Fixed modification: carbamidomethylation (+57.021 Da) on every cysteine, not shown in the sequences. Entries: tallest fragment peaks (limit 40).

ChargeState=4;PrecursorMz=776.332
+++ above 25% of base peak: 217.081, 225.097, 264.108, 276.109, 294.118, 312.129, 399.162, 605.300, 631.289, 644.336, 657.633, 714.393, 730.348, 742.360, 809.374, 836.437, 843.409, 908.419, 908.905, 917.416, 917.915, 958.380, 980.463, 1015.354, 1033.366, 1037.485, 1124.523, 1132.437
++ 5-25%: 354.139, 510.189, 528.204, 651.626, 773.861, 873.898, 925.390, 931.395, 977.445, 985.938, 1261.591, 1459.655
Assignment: SSHSESSDSEVHSEASPTHSGHTHSQAGSR
Assignment confidence: very high
Not ruled out: -
Mods: none | Backbone bonds with an ion: 17 of 29 | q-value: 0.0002 | Organism: Homo sapiens | Precursor neutral mass: 3101.299 Da | Order taken from the database: S1-H3, S6-E10, P17-T18, S25-R30
Peaks accounted for:
- 742.360: y7
- 917.915: y18^2+i
- 917.416: y18^2
- 225.097: int SH
- 843.409: y8
- 1124.523: y11
- 605.300: y6
- 312.129: b3
- 908.419: y18-H2O^2
- 730.348: y14^2
- 1037.485: y10
- 908.905: y18-NH3^2
- 631.289: y12^2
- 294.118: b3-H2O
- 217.081: int SE
- 809.374: y16^2
- 657.633: y19^3
- 1132.437: b11
- 399.162: b4
- 1015.354: b10-H2O
- 980.463: y9
- 1033.366: b10
- 985.938: y19^2
- 773.861: y15^2
- 1459.655: y14
- 873.898: y17^2
- 528.204: b5
- 510.189: b5-H2O
- 977.445: y19-NH3^2
- 354.139: int HSE
- 1261.591: y12

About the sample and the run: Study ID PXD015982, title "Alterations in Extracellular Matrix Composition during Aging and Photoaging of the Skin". The sample material stems from Homo sapiens. Experimental condition: material: skin, inner arm (sun-protected). The peptides result from digestion with trypsin. Instrument for these spectra: LTQ Orbitrap Velos.